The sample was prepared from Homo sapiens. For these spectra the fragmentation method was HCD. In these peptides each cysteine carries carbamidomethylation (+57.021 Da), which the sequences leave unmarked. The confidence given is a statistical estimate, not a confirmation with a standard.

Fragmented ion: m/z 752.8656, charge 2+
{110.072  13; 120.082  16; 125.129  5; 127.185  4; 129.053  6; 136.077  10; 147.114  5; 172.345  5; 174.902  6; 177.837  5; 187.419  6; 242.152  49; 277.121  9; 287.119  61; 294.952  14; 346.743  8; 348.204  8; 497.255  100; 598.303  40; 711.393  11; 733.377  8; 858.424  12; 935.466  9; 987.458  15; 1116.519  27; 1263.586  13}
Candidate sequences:
#1 GAIFEEM[+15.9949]LTPLHM (99%)
PTMs: oxidation on M7
Molecular formula: C67H105N15O20S2
Theoretical neutral mass: 1503.7102 Da
Error: +4.3 ppm
Share of listed intensity explained: 81%
Backbone bonds with an ion: 8 of 12
Source protein: BTB/POZ domain-containing protein KCTD9 (KCTD9, Q7L273)
Protein's organism: Homo sapiens
Precursor neutral mass: 1503.717 Da
Residues the ladder does not order: G1-I3, P10-L11, H12-M13
Matched peaks: 110.072 [immonium H], 120.082 [immonium F], 242.152 [b3], 277.121 [internal FE], 287.119 [y2], 348.204 [internal PLH], 497.255 [y4], 598.303 [y5], 711.393 [y6], 858.424 [y7], 987.458 [y8], 1116.519 [y9], 1263.586 [y10]